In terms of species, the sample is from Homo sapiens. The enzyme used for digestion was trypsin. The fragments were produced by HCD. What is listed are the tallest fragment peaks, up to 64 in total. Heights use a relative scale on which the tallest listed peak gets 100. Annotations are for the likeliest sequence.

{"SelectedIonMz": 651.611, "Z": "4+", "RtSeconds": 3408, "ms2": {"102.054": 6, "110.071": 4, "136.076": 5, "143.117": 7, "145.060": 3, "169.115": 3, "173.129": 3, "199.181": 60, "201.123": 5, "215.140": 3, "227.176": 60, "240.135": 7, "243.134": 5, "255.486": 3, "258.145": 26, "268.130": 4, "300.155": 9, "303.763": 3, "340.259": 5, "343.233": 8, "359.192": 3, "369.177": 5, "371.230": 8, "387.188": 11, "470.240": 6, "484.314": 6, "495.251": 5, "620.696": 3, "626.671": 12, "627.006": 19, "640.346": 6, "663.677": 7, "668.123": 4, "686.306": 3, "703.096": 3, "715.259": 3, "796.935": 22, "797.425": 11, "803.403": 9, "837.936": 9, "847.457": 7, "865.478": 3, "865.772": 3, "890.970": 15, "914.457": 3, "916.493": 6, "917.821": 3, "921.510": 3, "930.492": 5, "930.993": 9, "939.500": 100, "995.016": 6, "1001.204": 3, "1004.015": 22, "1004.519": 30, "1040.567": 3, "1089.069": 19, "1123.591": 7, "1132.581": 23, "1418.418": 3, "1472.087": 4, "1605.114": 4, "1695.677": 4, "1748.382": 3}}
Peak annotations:
  470.240 y4
  640.346 y6
  803.403 y7
  916.493 y8
  796.935 y13++
  847.457 y14++
  890.970 y15++
  939.500 y16++
  626.671 y16+++
  1004.015 y17++
  1089.069 y19++
  1132.581 y20++
  227.176 b2
  340.259 b3
  484.314 b5
  930.492 y16-H2O++
  930.993 y16-NH3++
  995.016 y17-H2O++
  1123.591 y20-H2O++
  199.181 a2
  145.060 SG internal
  173.129 IS-CO internal
  201.123 IS internal
  215.140 LE-CO internal
  240.135 ISG-H2O internal
  243.134 LE internal
  258.145 ISG internal
  300.155 GLE internal
  371.230 LISG internal
  387.188 SGLE internal
  102.054 E immonium
  110.071 H immonium
  136.076 Y immonium
  627.006 y16+++ iso1
  1004.519 y17++ iso1
Rank 1: ILISGLEPSTPYRFLLYGLHEGK
Match confidence: secure, 99%
Mods: none
Monoisotopic mass: 2602.4159 Da
Intensity explained: 81%
Cleavages seen: 13 of 22
Precursor neutral mass: 2602.415 Da
Residues whose order the peaks leave open: P11-L15, G18-L19, H20-K23